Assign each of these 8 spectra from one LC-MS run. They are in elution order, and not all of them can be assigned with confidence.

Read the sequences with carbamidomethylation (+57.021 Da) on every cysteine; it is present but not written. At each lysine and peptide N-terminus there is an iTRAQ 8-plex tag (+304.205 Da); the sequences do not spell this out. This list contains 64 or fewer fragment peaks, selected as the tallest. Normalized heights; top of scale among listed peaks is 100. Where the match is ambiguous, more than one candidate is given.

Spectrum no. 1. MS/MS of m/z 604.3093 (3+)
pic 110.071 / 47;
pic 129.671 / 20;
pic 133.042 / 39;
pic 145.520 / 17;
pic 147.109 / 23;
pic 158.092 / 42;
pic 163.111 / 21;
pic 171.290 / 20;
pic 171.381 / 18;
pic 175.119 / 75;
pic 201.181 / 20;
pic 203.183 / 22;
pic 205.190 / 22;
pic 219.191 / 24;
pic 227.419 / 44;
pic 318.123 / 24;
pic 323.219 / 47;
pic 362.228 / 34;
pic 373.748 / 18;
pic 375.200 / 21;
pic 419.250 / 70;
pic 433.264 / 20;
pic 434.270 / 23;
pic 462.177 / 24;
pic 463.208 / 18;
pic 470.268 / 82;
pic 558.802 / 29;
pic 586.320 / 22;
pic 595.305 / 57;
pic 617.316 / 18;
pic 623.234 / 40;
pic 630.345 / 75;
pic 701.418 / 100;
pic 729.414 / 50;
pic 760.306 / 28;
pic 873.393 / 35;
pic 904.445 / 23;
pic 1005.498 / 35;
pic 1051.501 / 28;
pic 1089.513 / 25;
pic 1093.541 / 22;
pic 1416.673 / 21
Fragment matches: nothing assigned
Proposed sequence: none found
Precursor neutral mass: 1809.906 Da

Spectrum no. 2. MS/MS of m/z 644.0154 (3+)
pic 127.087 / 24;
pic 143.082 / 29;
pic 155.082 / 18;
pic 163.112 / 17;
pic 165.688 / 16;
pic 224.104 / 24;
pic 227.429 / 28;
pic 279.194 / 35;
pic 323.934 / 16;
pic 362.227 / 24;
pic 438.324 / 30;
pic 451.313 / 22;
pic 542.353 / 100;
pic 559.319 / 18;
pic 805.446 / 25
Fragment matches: nothing assigned
Proposed sequence: no confident match
Precursor neutral mass: 1929.024 Da

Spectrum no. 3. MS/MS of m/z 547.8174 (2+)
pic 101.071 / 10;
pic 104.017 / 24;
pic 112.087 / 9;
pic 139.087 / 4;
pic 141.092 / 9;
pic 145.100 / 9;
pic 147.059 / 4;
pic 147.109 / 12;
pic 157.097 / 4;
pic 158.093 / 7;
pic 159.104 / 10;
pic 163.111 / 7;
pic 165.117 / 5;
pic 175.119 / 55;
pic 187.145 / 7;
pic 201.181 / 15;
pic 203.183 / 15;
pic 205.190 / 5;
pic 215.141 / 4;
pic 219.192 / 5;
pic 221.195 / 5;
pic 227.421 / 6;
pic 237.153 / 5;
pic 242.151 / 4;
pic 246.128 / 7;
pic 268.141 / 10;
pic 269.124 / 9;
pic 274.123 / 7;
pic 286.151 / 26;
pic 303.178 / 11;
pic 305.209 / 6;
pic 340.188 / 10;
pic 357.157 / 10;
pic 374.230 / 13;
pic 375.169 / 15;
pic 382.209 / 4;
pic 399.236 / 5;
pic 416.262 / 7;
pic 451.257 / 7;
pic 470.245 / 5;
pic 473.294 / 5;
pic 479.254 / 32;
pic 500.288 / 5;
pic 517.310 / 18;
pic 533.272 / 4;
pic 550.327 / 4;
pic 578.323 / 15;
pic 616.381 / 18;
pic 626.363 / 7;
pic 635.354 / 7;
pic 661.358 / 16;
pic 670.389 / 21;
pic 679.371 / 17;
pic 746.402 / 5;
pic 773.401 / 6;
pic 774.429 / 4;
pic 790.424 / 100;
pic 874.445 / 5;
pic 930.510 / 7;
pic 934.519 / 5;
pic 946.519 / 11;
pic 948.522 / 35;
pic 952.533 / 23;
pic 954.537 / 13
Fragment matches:
* 101.071 = imm(Q)
* 112.087 = imm(R-NH3)
* 158.093 = y1-NH3
* 175.119 = y1
* 286.151 = y2-NH3
* 303.178 = y2
* 399.236 = y3-NH3
* 416.262 = y3
* 500.288 = y4-NH3
* 517.310 = y4
* 550.327 = a3
* 578.323 = b3
* 661.358 = b4-H2O
* 679.371 = b4
Proposed sequence: MAATLQR - 0.50; other - 0.50
Precursor neutral mass: 1093.620 Da

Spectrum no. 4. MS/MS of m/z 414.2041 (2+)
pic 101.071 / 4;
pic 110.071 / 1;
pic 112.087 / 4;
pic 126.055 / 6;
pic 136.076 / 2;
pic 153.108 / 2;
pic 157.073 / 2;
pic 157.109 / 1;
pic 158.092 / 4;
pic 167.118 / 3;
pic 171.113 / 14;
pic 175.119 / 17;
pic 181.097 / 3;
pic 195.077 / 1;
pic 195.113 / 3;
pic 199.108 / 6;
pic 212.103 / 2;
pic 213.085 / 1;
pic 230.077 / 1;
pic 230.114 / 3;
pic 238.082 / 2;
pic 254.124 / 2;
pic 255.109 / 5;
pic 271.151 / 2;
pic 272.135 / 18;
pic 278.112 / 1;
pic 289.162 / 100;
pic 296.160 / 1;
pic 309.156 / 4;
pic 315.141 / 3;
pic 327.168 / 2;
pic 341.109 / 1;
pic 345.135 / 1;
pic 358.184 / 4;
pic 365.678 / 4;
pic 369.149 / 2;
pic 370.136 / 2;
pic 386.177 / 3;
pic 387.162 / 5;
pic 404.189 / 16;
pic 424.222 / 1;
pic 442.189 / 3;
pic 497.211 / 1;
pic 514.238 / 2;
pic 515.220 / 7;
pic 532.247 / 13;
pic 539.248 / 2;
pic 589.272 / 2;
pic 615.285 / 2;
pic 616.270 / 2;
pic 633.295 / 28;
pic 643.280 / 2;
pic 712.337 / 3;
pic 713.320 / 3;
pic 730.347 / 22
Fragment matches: nothing assigned
Proposed sequence: no confident match
Precursor neutral mass: 826.394 Da

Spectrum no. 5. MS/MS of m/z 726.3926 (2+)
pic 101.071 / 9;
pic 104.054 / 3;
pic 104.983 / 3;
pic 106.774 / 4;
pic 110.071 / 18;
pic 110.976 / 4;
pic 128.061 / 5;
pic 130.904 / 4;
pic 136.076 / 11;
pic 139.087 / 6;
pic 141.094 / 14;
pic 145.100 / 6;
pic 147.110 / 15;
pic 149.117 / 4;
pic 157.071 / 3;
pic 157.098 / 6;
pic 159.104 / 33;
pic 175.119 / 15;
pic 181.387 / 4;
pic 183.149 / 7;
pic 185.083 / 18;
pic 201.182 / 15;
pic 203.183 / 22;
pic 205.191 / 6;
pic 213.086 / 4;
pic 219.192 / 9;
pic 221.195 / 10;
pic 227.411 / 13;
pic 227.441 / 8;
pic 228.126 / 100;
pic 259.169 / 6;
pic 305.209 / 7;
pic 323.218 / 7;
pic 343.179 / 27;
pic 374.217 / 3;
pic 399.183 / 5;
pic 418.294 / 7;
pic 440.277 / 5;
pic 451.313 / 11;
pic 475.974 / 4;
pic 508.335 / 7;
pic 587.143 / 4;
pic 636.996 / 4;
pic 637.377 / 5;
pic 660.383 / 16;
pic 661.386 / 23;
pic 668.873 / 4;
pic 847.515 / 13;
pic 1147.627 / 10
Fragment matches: nothing assigned
Proposed sequence: no confident match
Precursor neutral mass: 1450.771 Da

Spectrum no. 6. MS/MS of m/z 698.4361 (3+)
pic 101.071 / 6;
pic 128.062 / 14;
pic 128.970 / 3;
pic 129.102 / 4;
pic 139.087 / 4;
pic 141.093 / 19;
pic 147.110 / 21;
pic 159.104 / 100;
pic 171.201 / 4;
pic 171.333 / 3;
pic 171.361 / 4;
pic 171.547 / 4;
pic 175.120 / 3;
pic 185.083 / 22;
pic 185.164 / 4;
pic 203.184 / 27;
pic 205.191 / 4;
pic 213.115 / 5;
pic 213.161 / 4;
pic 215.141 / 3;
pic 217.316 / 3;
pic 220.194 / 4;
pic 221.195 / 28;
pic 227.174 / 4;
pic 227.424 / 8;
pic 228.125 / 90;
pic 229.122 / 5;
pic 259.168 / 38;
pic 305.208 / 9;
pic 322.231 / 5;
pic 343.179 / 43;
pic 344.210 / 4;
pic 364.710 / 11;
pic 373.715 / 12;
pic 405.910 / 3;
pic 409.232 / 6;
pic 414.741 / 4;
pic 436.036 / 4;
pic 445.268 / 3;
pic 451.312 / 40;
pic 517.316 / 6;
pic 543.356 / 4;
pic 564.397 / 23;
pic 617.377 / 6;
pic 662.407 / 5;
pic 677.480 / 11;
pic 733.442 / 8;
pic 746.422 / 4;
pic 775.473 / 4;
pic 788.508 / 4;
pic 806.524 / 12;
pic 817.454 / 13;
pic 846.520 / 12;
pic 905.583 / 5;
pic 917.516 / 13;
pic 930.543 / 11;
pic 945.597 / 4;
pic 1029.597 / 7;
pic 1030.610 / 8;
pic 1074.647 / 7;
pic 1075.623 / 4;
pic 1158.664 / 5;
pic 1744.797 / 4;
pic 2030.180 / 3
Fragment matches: nothing assigned
Proposed sequence: unknown
Precursor neutral mass: 2092.286 Da

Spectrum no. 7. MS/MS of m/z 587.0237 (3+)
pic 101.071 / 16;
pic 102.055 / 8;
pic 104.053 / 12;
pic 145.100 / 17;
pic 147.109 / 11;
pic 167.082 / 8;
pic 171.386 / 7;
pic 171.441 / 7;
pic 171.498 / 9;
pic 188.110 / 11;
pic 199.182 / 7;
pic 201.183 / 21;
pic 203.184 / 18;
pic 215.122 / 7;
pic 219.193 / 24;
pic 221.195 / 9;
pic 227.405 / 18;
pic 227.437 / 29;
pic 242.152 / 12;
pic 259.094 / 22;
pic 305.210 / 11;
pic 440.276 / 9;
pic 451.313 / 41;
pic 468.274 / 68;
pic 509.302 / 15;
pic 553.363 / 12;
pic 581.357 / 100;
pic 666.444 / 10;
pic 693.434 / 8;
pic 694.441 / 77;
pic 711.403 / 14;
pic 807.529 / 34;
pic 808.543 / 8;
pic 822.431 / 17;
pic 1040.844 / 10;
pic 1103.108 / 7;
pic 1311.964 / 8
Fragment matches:
* 101.071 = imm(Q)
* 102.055 = imm(E)
* 104.053 = imm(M)
* 305.210 = intact tag
* 440.276 = a1
* 451.313 = y1
* 468.274 = b1
* 553.363 = a2
* 581.357 = b2
* 666.444 = a3
* 694.441 = b3
* 711.403 = y3
* 807.529 = b4
* 822.431 = y4-NH3
Proposed sequence: YLILLQEMK - 0.85; other - 0.15
Error: -4.7 ppm; Intensity explained: 59%; Bonds covered: 6 of 8; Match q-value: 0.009; Precursor neutral mass: 1758.049 Da; Order not fixed by the main ion series: L5-Q6, E7-M8

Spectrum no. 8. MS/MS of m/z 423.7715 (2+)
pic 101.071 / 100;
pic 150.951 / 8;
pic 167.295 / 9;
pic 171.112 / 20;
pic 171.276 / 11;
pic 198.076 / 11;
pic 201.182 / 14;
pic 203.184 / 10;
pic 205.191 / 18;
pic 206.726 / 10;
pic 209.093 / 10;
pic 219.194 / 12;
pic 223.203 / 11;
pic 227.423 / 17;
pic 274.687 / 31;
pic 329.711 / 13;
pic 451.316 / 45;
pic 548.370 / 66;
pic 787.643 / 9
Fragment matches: nothing assigned
Proposed sequence: no reliable match
Precursor neutral mass: 845.528 Da

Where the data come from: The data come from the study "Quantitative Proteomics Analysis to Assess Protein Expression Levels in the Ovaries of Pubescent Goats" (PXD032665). The origin of the sample is Capra hircus. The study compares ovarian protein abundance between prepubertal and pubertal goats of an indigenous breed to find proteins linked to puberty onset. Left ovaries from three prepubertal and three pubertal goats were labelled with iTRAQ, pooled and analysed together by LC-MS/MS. Recorded for this sample: strain: Anhui white goat; material: ovary; itraq mix: prepubertal and pubertal ovaries. Protease for the digest: trypsin. Source instrument: Q Exactive HF.